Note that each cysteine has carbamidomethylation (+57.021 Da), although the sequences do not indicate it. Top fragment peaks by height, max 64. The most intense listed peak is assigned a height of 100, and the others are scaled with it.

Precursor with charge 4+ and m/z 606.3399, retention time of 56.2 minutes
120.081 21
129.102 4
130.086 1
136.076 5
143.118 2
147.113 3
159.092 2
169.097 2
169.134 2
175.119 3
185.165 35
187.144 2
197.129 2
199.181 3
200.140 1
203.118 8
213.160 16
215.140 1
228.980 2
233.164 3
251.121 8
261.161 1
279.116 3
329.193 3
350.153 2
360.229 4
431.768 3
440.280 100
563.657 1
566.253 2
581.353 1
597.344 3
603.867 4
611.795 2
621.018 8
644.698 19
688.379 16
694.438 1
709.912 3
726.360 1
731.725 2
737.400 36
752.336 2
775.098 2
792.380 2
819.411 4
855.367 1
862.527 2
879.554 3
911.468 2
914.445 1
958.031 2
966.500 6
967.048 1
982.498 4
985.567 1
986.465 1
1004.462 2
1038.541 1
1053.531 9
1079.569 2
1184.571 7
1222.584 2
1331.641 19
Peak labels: 175.119 [y1], 329.193 [y3], 879.554 [y8], 440.280 [y8^2], 603.867 [y11^2], 709.912 [y13^2], 563.657 [y15^3], 597.344 [y16^3], 621.018 [y17^3], 644.698 [y18^3], 688.379 [y19^3], 737.400 [y20^3], 775.098 [y21^3], 213.160 [b2], 360.229 [b3], 581.353 [y5-17], 694.438 [y6-17], 862.527 [y8-17], 431.768 [y8-17^2], 958.031 [y18-17^2], 185.165 [a2], 169.097 [internal PA], 233.164 [internal IF-28], 251.121 [internal FM-28], 261.161 [internal IF], 279.116 [internal FM], 350.153 [internal FMA], 120.081 [immonium F]
Peptide matches:
- VIFMAATNRPDIVDPALIRPGR, high, 99%
Mods: none | Formula: C108H180N32O29S | Monoisotopic mass: 2421.3315 Da | Precursor mass error: -0.4 ppm | Bond coverage: 12 of 21

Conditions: The sample: organism: Metallosphaera javensis and Candidatus Micrarchaeota ARM-1; material: whole cells; treatment: co-culture with symbiont ARM-1. Cleavage enzyme: trypsin. The fragmentation method was HCD, and the measurements were made on Orbitrap Exploris 480.